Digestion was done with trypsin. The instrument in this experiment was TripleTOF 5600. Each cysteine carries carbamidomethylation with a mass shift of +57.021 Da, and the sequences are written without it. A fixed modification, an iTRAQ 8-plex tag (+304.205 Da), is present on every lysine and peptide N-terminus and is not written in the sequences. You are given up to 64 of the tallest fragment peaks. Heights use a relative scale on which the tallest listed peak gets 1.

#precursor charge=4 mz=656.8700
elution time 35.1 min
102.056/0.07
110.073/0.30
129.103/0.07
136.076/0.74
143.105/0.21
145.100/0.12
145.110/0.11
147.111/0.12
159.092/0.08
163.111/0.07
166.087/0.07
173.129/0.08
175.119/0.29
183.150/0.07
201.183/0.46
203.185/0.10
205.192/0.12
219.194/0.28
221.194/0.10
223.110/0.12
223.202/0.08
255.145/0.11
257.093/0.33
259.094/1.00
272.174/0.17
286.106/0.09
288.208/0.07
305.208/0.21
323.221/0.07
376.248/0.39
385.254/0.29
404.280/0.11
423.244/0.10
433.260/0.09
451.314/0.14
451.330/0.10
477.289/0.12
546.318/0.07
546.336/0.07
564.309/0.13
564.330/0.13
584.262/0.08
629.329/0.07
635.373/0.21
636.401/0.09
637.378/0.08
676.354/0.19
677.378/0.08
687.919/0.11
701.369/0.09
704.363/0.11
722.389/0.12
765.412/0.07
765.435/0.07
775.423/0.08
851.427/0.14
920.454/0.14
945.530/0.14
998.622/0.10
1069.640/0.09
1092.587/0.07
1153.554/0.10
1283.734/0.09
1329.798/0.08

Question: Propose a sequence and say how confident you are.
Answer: ATSASESALQTVIKEDLPR (99%)

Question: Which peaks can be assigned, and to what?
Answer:
mz,ion
175.119,y1
272.174,y2
385.254,y3
629.329,y5
687.919,y9++
376.248,b1
477.289,b2
564.330,b3
635.373,b4
722.389,b5
851.427,b6
255.145,y2-NH3
546.318,b3-H2O
920.454,b7-H2O
677.378,internal KED
102.056,imm(E)

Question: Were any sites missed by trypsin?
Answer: 1, on the C-terminal side of K14.